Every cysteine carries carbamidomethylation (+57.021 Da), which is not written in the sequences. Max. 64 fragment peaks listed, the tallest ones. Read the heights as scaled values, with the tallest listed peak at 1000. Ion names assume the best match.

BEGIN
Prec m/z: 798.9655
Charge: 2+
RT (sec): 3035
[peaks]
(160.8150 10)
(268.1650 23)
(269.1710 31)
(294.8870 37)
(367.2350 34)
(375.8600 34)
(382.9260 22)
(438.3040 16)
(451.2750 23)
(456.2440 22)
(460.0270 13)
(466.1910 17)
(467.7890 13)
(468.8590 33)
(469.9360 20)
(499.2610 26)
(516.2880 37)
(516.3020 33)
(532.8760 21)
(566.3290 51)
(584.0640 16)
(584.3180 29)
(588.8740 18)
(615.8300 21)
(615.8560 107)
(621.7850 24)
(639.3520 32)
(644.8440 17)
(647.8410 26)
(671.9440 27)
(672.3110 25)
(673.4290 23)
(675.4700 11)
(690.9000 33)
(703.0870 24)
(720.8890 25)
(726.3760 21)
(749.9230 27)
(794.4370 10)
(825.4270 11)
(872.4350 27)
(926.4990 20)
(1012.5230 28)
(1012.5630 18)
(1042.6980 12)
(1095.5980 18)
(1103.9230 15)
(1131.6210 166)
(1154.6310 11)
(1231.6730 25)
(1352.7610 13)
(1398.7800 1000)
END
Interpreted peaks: y6 (673.4290), y8++ +EV (451.2750), y10 +TE (1131.6210), y11++ +V (615.8560), y13 +PA (1398.7800), b4 (367.2350), b8 (825.4270), b11++ +VKD (584.3180), y9-H2O (1012.5630), y13-H2O++ (690.9000), int VPA (268.1650)
Candidate: VVPAVTEEVKDALVK (confidence 99%)
Modifications: none | Chemical formula: C72H125N17O23 | Mass error: +1.9 ppm | Bonds covered: 7 of 14 | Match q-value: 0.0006 | Precursor neutral mass: 1595.916 Da

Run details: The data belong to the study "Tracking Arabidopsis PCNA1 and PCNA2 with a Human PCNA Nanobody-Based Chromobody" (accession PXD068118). Sample species: Arabidopsis thaliana. Sample conditions: material: flower buds; genotype: pPCNA1-PCNA1-TagRFP expressing; treatment: pull-down with RFP-Trap; extract: formaldehyde cross-linked RFP-Trap immunoprecipitate. Proteolysis: trypsin. Instrument: timsTOF Pro 2.